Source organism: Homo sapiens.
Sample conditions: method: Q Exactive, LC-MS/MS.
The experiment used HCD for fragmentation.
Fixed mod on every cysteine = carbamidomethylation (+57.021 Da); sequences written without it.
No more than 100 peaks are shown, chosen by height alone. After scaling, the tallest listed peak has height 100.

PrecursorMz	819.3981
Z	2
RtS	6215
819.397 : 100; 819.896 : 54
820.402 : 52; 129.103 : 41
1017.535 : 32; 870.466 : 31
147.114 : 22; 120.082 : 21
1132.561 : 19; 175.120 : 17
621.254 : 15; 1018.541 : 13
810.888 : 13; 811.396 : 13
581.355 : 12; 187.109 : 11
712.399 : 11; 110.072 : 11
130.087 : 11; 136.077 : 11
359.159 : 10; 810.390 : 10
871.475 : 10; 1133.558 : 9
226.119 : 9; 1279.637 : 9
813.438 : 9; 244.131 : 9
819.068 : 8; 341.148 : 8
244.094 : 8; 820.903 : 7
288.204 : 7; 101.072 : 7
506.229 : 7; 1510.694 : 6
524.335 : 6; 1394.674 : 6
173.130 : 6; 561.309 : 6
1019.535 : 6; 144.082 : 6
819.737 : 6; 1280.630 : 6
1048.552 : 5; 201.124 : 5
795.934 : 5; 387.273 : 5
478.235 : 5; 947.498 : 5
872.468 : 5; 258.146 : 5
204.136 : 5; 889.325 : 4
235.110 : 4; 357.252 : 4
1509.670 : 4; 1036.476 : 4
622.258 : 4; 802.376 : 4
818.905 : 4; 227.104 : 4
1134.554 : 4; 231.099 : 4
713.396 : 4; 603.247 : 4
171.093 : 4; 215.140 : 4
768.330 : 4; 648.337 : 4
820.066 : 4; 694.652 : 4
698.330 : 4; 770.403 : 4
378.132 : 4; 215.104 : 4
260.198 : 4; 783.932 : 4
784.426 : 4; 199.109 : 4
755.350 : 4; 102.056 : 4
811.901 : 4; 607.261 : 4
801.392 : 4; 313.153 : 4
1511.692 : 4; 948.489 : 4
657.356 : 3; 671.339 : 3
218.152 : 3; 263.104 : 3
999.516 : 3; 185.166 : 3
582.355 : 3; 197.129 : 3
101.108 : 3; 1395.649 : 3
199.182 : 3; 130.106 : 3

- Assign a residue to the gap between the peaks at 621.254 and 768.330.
  The gap amounts to 147.076; the matching residue is phenylalanine (F) at residue mass 147.068.

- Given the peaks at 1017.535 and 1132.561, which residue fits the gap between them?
  The residue mass of aspartate (D) is 115.027, which matches the gap of 115.026.

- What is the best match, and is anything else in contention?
  KDDFDFGTMGHVIR (confidence 99%)

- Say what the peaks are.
  - a1, 101.11
- immonium H, 110.07
- immonium F, 120.08
- y1, 175.12
- b2-H2O, 226.12
- b2-NH3, 227.10
- internal DF-CO, 235.11
- b2, 244.13
- internal DF, 263.10
- y2, 288.20
- b3-H2O, 341.15
- b3, 359.16
- internal DDF, 378.13
- y3, 387.27
- a4, 478.24
- b4, 506.23
- y4, 524.34
- y5, 581.36
- y5 13C, 582.36
- b5-H2O, 603.25
- b5, 621.25
- b5 13C, 622.26
- y6, 712.40
- y6 13C, 713.40
- y13++, 755.35
- b6, 768.33
- p-H2O++, 810.39
- p-NH3++, 810.89
- p-NH3++ 13C, 811.40
- p-NH3++ 13C2, 811.90
- y7, 813.44
- p++, 819.40
- p++ 13C, 819.90
- p++ 13C2, 820.40
- p++ 13C3, 820.90
- y8, 870.47
- y8 13C, 871.48
- y9-H2O, 999.52
- y9, 1017.54
- y9 13C, 1018.54
- y10, 1132.56
- y10 13C, 1133.56
- y10 13C2, 1134.55
- y11, 1279.64
- y11 13C, 1280.63
- y12, 1394.67
- y13, 1509.67

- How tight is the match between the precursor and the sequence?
  By calculation the m/z is 819.3907, which means an error of +9.1 ppm.

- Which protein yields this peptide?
  NAD(P) transhydrogenase, mitochondrial (NNT, Q13423), residues 411 to 424.

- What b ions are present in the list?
  b2, b3, b4, b5 and b6.

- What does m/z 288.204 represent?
  Peak at m/z 288.204, assigned y2: the last 2 residues (IR), charge 1+.